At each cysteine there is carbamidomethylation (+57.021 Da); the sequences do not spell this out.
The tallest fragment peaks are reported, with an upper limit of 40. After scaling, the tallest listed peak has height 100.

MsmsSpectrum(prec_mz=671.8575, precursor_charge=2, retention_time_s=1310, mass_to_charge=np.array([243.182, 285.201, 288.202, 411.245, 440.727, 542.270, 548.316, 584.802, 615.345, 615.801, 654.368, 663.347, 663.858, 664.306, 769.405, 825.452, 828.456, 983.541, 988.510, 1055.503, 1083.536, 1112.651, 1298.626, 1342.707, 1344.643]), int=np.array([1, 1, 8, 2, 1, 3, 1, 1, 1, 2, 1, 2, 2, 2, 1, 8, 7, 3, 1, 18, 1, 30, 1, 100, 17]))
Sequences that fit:
1) DDKRPQLSDLR (very likely)
Mods: none
Formula: C55H95N19O20
Precursor error: +0.3 ppm
Explained intensity: 76%
Cleavages seen: 4 of 10
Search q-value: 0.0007
Taxon: Caulobacter vibrioides
Precursor neutral mass: 1341.700 Da
What each peak is: 288.202 is y2, 828.456 is y7, 1112.651 is y9, 1055.503 is b9, 584.802 is b10²⁺, 548.316 is y9-NH3²⁺, 663.347 is precursor-NH3²⁺, 1342.707 is precursor

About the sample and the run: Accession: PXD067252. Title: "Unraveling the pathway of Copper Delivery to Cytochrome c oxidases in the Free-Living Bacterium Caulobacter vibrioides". The sample comes from Caulobacter vibrioides NA1000. Experimental condition: strain: NA1000; material: whole cells. Proteins were cut into peptides with trypsin. These spectra were measured on timsTOF Pro.